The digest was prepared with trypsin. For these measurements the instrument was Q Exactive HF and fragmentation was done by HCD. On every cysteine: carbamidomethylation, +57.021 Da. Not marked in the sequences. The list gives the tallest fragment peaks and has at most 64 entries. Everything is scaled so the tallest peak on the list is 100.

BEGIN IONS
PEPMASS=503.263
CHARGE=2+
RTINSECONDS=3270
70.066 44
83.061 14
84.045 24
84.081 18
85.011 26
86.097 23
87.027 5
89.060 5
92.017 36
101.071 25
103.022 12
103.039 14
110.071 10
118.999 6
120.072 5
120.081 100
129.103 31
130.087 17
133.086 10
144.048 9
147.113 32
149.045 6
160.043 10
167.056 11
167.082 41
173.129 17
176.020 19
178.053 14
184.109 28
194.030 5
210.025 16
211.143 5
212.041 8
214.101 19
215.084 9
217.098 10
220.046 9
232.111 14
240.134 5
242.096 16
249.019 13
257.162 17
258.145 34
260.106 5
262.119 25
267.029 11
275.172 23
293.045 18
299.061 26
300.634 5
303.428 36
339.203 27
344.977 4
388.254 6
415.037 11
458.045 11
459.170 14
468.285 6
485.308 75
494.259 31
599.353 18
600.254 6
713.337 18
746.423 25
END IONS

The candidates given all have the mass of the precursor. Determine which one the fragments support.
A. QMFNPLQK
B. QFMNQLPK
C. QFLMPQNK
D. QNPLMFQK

QMFNPLQK, listed as A. b and y ion matches: 7 for A, 3 for B, 1 for C and 2 for D.

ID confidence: very high
Fragment annotation: P immonium 70.066, Q-NH3 immonium 84.045, K-NH3 immonium 84.081, L/I immonium 86.097, a1 101.071, F immonium 120.081, y1-H2O 129.103, y1-NH3 130.087, y1 147.113, int(PL) 211.143, a2 232.111, b2-H2O 242.096, y2-H2O 257.162, y2-NH3 258.145, b2 260.106, int(FN) 262.119, y2 275.172, int(PLQ) 339.203, y3 388.254, y4-NH3 468.285, y4 485.308, prec-H2O++ 494.259, y5 599.353, b5-H2O 600.254, b6-H2O 713.337, y6 746.423